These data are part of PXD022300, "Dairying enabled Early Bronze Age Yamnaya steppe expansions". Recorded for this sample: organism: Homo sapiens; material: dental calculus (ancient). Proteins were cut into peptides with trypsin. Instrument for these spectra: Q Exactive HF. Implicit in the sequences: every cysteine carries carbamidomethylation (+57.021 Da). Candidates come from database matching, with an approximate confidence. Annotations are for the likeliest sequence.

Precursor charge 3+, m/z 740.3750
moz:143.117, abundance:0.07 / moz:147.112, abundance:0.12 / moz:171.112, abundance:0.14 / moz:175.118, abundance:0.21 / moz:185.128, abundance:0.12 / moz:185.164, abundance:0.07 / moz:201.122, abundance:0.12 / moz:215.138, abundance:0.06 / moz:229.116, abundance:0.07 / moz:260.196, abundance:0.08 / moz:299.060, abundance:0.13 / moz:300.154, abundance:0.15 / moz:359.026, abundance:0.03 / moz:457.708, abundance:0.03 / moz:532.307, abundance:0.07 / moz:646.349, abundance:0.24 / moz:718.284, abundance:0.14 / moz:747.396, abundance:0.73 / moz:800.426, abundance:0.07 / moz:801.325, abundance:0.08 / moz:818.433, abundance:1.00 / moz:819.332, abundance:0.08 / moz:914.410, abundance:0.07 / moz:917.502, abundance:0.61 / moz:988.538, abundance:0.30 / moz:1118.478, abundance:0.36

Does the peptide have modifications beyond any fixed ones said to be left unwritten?
No, nothing to report.

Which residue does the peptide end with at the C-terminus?
Lysine [K].

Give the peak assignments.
{"147.11": "y1", "260.20": "y2", "532.31": "y5", "646.35": "y6", "747.40": "y7", "818.43": "y8", "917.50": "y9", "988.54": "y10", "718.28": "b7", "819.33": "b8", "1118.48": "b11", "800.43": "y8-H2O", "801.33": "b8-H2O", "914.41": "b9-H2O", "143.12": "internal-AV-CO", "171.11": "internal-AV", "185.13": "internal-IA", "201.12": "internal-VT", "215.14": "internal-TI", "229.12": "internal-DL", "300.15": "internal-IAD"}

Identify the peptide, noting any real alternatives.
SGETEDVTIADLAVATNSGQIK
Certainty: almost certain